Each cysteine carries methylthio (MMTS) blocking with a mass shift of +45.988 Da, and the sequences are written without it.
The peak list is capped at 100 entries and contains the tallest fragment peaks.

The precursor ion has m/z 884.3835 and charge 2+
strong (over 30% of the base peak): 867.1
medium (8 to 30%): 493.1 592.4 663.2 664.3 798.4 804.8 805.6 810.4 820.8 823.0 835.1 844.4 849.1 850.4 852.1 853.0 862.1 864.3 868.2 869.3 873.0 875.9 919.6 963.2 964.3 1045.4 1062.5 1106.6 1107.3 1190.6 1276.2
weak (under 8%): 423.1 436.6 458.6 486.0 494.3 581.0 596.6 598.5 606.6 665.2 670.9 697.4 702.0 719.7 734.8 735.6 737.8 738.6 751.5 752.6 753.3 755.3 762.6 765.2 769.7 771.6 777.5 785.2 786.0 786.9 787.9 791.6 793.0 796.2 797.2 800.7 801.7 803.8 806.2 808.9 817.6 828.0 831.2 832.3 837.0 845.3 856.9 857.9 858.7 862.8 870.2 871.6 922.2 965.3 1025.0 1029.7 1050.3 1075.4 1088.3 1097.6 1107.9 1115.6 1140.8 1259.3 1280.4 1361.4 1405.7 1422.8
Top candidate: GQNCEQVNWAVGAM(ox)AK (firm)
Modifications: oxidation on M14 | Mass error: -0.8 ppm | Explained intensity: 17% | Protein: Myosin-4 (unc-54, P02566) | Protein's organism: Caenorhabditis elegans | Residues the ladder does not order: G1-E5, G12-K16
Peaks accounted for: y5 493.1, y8 849.1, y7 663.2, y10 1062.5, y9 963.2, y10-NH3 1045.4, y6 592.4, y7 13C 664.3, y11 1190.6, y5 13C 494.3, b9-NH3 1088.3

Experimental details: Species in the dataset: Caenorhabditis elegans and Homo sapiens. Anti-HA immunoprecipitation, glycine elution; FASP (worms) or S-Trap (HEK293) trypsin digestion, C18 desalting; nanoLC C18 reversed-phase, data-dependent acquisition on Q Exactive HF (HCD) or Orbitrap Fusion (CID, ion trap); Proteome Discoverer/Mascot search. Sample details: material: whole worms; genotype: HA::PAQR-2 (endogenous tag); extract: anti-HA immunoprecipitate; method: Orbitrap Fusion, CID ion trap. Enzyme used for proteolysis: trypsin. Fragmented by CID. Fragment m/z values are accurate only to about 0.5.